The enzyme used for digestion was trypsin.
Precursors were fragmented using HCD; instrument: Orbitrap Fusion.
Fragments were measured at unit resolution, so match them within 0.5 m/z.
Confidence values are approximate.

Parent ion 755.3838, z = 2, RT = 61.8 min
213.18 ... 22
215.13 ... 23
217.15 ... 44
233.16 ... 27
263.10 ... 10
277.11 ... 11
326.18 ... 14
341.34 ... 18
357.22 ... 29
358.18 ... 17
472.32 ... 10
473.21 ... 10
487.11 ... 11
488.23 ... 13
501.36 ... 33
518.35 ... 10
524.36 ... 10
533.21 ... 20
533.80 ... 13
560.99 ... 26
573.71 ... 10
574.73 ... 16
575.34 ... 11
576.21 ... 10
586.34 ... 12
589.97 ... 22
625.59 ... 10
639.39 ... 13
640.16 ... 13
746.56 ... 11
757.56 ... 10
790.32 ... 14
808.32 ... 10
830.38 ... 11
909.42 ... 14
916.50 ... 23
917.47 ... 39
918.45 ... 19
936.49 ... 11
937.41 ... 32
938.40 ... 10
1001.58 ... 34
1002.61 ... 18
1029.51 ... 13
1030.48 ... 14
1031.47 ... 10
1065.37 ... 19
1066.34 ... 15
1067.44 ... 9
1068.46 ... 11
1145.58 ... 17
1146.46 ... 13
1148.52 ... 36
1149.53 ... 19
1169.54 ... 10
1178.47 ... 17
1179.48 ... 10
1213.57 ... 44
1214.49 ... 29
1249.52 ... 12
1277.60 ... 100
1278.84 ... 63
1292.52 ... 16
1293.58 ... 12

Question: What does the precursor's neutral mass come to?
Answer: With 1.00728 as the proton mass, (m/z − 1.00728) × 2 = 1508.753 Da.

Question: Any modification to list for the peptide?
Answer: Yes. The peptide carries the following: oxidation on M4.

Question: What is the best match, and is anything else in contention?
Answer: VLQM[+15.9949]LRDEFELT
Certainty: 99%
Next best: -

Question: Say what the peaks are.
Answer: 213.18 -> b2, 215.13 -> y2-H2O, 233.16 -> y2, 341.34 -> b3, 488.23 -> b4, 501.36 -> b8++, 746.56 -> parent-H2O++, 757.56 -> b6, 909.42 -> y7, 1001.58 -> b8, 1002.61 -> b8 isotope, 1148.52 -> b9, 1149.53 -> b9 isotope, 1169.54 -> y9, 1277.60 -> b10

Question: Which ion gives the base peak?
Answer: m/z 1277.60 = b10; the first 10 residues (VLQMLRDEFE), charge 1+.